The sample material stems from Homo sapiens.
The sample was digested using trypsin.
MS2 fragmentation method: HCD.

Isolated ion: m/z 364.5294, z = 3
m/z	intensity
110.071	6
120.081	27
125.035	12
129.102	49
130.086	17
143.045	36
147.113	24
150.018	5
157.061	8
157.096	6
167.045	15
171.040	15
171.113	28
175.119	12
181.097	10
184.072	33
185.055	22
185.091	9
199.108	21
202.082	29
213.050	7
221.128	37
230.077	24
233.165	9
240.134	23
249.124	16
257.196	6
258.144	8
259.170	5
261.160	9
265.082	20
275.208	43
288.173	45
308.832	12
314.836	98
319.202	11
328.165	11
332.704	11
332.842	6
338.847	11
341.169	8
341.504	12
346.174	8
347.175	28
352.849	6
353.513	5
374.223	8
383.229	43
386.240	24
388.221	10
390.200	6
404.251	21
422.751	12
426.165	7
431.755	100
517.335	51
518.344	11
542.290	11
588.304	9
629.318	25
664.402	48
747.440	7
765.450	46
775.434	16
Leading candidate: NDPTFLEKK
Assignment confidence: 0.99
Calculated mass: 1090.5659 Da
Error: +0.5 ppm
Bond coverage: 7 of 8
From protein: MARVEL domain-containing protein 2 (MARVELD2, Q8N4S9)
Residues: 518-526
Observed mass: 1090.566 Da
Order not shown by the fragments: N1-D2
Peaks accounted for: 431.755 y7++, 517.335 y4, 129.102 y1-H2O, 664.402 y5, 765.450 y6, 288.173 y7+++, 383.229 y6++, 275.208 y2, 221.128 internal TF-CO, 202.082 a2, 171.113 internal PT-CO, 120.081 immonium F, 147.113 y1, 386.240 y3-H2O, 230.077 b2, 240.134 internal EK-H2O, 199.108 internal PT, 404.251 y3, 130.086 y1-NH3, 249.124 internal TF, 422.751 y7-H2O++, 328.165 internal PTF-H2O, 332.704 y5++, 181.097 internal PT-H2O, 588.304 internal PTFLE, 233.165 internal FL-CO, 261.160 internal FL, 346.174 internal PTF, 258.144 internal EK, 374.223 y6-H2O++, 213.050 b2-NH3, 747.440 y6-H2O, 257.196 y2-H2O, 390.200 internal FLE, 259.170 y4++